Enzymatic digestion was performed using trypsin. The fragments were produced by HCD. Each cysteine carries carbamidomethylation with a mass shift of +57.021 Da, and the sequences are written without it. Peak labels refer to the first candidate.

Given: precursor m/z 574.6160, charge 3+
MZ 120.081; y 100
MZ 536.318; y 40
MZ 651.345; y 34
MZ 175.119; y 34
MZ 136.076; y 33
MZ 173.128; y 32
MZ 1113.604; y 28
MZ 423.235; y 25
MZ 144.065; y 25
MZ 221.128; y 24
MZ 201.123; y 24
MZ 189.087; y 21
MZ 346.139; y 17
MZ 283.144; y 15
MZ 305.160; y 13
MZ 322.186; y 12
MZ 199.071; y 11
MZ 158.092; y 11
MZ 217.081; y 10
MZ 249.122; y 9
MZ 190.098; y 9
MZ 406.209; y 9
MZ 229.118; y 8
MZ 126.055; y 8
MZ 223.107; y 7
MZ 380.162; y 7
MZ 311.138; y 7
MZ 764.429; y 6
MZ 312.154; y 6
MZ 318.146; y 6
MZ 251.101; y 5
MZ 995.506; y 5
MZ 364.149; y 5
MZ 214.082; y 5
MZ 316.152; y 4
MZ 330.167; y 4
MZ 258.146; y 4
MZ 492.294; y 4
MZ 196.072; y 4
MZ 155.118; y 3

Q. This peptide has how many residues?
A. Residues: 15.

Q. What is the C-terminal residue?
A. Arginine (R)

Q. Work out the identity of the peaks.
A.
- 175.119: y(1)
- 322.186: y(2)
- 423.235: y(3)
- 536.318: y(4)
- 651.345: y(5)
- 764.429: y(6)
- 995.506: y(9)
- 217.081: b(2)
- 364.149: b(3)
- 158.092: y(1)-NH3
- 305.160: y(2)-NH3
- 406.209: y(3)-NH3
- 199.071: b(2)-H2O
- 346.139: b(3)-H2O
- 189.087: a(2)
- 173.128: SL-CO internal
- 201.123: SL internal
- 221.128: TF-CO internal
- 223.107: YS-CO internal
- 229.118: LD internal
- 249.122: TF internal
- 251.101: YS internal
- 258.146: SLG internal
- 283.144: FY-CO internal
- 311.138: FY internal
- 312.154: DIT-H2O internal
- 316.152: SLD internal
- 330.167: DIT internal
- 120.081: F immonium
- 136.076: Y immonium

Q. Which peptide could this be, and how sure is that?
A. DTFYSLGSSLDITFR
Match probability: 99%

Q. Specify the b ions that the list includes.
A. b2 and b3.

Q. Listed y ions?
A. y1, y2, y3, y4, y5, y6 and y9.